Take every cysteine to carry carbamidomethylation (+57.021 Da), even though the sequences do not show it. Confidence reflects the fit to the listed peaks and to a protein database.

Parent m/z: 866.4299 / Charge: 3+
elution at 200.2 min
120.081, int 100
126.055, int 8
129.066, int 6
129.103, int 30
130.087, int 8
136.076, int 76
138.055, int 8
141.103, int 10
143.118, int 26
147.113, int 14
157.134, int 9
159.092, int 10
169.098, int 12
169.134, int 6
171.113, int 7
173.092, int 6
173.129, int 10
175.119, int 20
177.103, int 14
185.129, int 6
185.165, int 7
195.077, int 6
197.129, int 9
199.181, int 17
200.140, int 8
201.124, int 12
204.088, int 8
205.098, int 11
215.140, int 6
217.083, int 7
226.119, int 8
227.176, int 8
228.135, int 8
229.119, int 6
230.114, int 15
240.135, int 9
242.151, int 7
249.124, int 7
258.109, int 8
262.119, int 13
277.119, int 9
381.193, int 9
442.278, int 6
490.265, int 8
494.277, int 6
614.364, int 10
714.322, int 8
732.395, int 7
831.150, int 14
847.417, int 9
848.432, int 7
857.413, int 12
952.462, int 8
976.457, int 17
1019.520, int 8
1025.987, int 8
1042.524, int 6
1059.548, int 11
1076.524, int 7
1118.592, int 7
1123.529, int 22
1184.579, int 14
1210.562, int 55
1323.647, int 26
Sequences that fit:
1. TQFGLFYSGDSYIVLNTTGDKDR 90%
PTMs: none
Calculated monoisotopic mass: 2596.2445 Da
Precursor mass error: +9.0 ppm
Explained intensity: 31%
Bond coverage: 7 of 22
From protein: Gelsolin-like domain-containing protein (A0A8R1WEF7)
Organism: Bombyx mori
Order taken from the database: T1-Q2, F3-L5, S8-I13, L15-D22
Peak assignments: imm(F) 120.081; imm(Y) 136.076; y1 175.119; b2 230.114; b7 857.413; y17++ 952.462; y9 1019.520; y18++ 1025.987; y10 1118.592; y21++ 1184.579

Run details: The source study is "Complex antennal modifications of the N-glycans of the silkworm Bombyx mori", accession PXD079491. The biological material was derived from Bombyx mori. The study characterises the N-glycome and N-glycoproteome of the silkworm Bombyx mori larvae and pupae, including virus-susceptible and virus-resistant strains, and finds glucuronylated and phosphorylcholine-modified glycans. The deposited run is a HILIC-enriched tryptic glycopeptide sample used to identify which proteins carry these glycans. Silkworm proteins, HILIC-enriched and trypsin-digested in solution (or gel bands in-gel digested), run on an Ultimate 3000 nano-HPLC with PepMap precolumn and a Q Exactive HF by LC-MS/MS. The sample: extract: HILIC glycopeptide enrichment, trypsin in-solution digest. Enzymatic digestion was performed using trypsin. The peptide ions were fragmented by HCD; the mass spectrometer was Q Exactive HF.